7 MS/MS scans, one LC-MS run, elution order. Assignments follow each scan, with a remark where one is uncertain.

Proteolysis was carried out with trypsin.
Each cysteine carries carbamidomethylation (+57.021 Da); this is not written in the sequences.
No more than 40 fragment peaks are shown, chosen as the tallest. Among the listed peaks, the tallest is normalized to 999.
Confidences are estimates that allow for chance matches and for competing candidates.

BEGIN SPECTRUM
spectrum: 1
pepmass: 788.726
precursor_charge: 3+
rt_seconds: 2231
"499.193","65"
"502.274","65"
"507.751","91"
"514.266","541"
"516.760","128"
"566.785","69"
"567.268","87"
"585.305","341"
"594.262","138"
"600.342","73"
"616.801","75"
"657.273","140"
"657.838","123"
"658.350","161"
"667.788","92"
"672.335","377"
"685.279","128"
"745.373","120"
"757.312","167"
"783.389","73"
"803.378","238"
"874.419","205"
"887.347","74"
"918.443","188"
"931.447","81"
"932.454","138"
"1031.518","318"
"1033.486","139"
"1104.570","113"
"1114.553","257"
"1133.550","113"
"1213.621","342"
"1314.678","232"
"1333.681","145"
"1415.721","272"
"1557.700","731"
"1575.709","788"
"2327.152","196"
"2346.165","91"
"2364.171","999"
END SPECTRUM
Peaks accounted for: 2364.171 [p], 1213.621 [b(11)-18], 1031.518 [b(9)], 1415.721 [b(13)-18], 1114.553 [b(10)-18], 1314.678 [b(12)-18], 874.419 [y(8)], 918.443 [b(8)], 658.350 [y(6)], 1333.681 [y(13)], 594.262 [b(5)], 932.454 [b(18)-17^2+], 516.760 [y(10)^2+], 657.838 [b(12)-18^2+], 745.373 [y(7)], 1133.550 [y(11)], 507.751 [b(9)-17^2+], 567.268 [y(11)^2+], 931.447 [y(9)], 616.801 [y(12)^2+], 566.785 [b(10)^2+]
Likeliest peptide: [Gln->pyro-Glu]-QNPDRPINLTVTTGESSSLHSK 90%
Molecular formula: C99H162N30O37; Calculated mass: 2363.1717 Da; Bonds covered: 10 of 21; Order not shown by the fragments: Q1-R5, P6-N8, S17-K22

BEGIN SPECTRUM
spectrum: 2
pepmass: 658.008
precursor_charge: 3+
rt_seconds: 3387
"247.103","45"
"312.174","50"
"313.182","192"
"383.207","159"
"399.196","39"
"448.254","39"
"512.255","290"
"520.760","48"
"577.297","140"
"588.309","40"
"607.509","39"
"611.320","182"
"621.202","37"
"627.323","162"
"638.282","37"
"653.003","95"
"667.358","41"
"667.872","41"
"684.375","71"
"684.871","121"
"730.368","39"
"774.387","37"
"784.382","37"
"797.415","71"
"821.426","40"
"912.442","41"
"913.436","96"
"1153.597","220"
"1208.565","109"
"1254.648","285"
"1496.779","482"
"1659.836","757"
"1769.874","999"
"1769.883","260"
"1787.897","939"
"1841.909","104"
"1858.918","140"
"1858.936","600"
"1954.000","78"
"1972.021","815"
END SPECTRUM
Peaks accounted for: 1787.897 [y(14)], 1972.021 [p], 1659.836 [y(13)], 1858.936 [y(15)], 1496.779 [y(12)], 512.255 [y(4)], 1254.648 [y(10)], 1769.883 [y(14)-18], 1153.597 [y(9)], 313.182 [b(3)], 611.320 [y(5)], 383.207 [y(3)], 577.297 [y(9)^2+], 1841.909 [y(15)-17], 797.415 [y(6)], 684.375 [y(11)^2+], 312.174 [y(2)], 520.760 [y(8)^2+], 912.442 [y(7)], 588.309 [b(10)^2+], 821.426 [y(13)-18^2+], 399.196 [y(6)^2+]
Likeliest peptide: LAQYELTLKDWVEAHR 99%
Molecular formula: C90H138N24O26; Calculated mass: 1971.0214 Da; Bonds covered: 14 of 15; Order not shown by the fragments: H15-R16

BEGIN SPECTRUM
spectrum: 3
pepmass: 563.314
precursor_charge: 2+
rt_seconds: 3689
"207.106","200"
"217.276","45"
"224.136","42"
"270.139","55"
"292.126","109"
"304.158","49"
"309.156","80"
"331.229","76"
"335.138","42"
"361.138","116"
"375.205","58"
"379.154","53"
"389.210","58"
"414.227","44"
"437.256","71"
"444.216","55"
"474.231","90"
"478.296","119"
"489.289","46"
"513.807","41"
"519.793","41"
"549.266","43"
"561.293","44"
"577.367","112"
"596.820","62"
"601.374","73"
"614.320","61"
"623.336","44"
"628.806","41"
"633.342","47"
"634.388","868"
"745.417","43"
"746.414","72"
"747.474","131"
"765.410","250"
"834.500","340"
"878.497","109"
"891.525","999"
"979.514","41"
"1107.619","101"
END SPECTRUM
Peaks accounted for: 891.525 [y(9)], 634.388 [y(6)], 834.500 [y(8)], 747.474 [y(7)], 478.296 [y(4)], 577.367 [y(5)], 292.126 [b(3)], 474.231 [b(5)-18], 331.229 [y(3)], 437.256 [y(9)-18^2+], 379.154 [b(4)], 549.266 [b(6)], 519.793 [y(10)^2+], 979.514 [b(10)]
Likeliest peptide: SFGSIGVFAIK 99%
Molecular formula: C54H84N12O14; Calculated mass: 1124.6230 Da; Bonds covered: 9 of 10; Order not shown by the fragments: A9-I10

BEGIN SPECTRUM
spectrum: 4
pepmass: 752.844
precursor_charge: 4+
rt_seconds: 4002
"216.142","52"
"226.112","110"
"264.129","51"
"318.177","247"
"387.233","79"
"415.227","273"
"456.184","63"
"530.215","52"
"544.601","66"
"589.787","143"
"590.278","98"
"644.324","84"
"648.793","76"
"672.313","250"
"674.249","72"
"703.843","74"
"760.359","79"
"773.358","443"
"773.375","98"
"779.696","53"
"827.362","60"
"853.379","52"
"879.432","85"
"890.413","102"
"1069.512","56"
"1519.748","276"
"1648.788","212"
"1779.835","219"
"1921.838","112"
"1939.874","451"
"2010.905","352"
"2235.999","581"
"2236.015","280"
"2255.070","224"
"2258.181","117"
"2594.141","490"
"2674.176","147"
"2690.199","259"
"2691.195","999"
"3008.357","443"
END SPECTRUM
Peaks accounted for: 2691.195 [y(23)], 2594.141 [y(22)], 1939.874 [y(16)], 773.358 [b(7)], 3008.357 [p], 2010.905 [y(17)], 2236.015 [y(19)], 1519.748 [y(13)], 415.227 [b(4)], 672.313 [b(6)], 318.177 [b(3)], 1779.835 [y(15)], 1648.788 [y(14)], 2674.176 [y(23)-17], 589.787 [y(10)^2+], 1921.838 [y(16)-18], 890.413 [y(15)^2+], 644.324 [a(6)], 703.843 [y(12)^2+], 1069.512 [b(10)], 779.696 [y(20)^3+]
Likeliest peptide: IGFPPCTPQACMEILDHYGIDCTGKK 90%
Molecular formula: C130H202N34O40S4; Calculated mass: 3007.3700 Da; Bonds covered: 11 of 25; Order not shown by the fragments: I1-F3, P5-C6, P8-Q9, L15-D16, H17-K26

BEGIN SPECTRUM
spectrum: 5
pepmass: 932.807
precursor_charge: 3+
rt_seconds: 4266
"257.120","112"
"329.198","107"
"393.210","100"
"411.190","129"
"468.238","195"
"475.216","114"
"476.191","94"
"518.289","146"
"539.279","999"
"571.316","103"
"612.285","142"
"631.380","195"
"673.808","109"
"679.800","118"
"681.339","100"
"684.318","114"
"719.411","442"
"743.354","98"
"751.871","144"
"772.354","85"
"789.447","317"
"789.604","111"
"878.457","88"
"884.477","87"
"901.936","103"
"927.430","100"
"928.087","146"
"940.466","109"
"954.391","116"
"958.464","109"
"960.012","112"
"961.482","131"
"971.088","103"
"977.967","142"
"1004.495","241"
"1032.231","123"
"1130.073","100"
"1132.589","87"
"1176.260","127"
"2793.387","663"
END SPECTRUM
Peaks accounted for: 539.279 [b(6)], 789.447 [y(8)], 468.238 [b(5)], 631.380 [y(6)], 518.289 [y(5)], 960.012 [y(19)^2+], 958.464 [b(11)-17]
Likeliest peptide: AGEPLAPGANPSYGAEQNGLLASLNSVAK 60%

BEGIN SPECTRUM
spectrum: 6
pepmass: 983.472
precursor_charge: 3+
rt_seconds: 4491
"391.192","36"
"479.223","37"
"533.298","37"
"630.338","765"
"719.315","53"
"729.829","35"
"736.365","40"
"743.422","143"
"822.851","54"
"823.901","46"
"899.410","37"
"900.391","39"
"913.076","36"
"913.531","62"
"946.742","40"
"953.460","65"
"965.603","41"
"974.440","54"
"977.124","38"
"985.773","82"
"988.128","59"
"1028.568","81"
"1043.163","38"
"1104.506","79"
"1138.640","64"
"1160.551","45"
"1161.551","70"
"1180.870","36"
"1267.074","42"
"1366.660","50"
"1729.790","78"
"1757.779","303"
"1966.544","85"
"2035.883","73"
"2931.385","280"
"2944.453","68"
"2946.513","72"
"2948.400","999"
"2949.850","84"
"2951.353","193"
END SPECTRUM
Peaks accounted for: 2948.400 [p], 630.338 [y(6)], 1757.779 [b(17)], 743.422 [y(7)], 1028.568 [y(10)], 1729.790 [a(17)], 2035.883 [b(19)], 913.531 [y(9)], 822.851 [b(16)^2+], 533.298 [y(5)], 391.192 [int(NIY)]
Likeliest peptide: EFHEGDAISIDGTTGNIYDGLIPTVDAK 90%
Molecular formula: C129H198N32O47; Calculated mass: 2947.4087 Da; Bonds covered: 7 of 27; Order not shown by the fragments: E1-N16, G20-L21, T24-K28

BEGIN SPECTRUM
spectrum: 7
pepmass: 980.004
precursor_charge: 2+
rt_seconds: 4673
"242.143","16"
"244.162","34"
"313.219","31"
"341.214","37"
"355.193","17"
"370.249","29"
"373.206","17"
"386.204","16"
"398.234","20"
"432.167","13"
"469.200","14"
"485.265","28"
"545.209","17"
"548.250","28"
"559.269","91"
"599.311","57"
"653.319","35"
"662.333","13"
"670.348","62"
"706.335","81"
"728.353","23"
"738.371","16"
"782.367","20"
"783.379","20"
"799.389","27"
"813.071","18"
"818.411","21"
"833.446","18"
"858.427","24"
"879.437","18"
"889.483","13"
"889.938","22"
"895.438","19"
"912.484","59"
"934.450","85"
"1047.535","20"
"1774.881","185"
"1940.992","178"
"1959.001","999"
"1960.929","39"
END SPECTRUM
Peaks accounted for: 1959.001 [p], 1774.881 [y(17)], 559.269 [y(5)], 934.450 [y(8)], 706.335 [y(6)], 670.348 [b(8)], 912.484 [b(10)], 599.311 [b(7)], 341.214 [b(4)], 653.319 [b(8)-17], 244.162 [y(2)], 313.219 [a(4)], 485.265 [b(6)], 799.389 [b(9)], 782.367 [b(9)-17], 1047.535 [y(9)], 398.234 [b(5)], 895.438 [b(10)-17], 879.437 [y(17)-17^2+], 373.206 [y(3)], 355.193 [y(3)-18]
Likeliest peptide: ALGVGSNAEIIDLFGEEPK 99%
Molecular formula: C87H139N21O30; Calculated mass: 1957.9997 Da; Bonds covered: 13 of 18; Order not shown by the fragments: A1-L2, G3-V4, D12-L13, G15-E16, P18-K19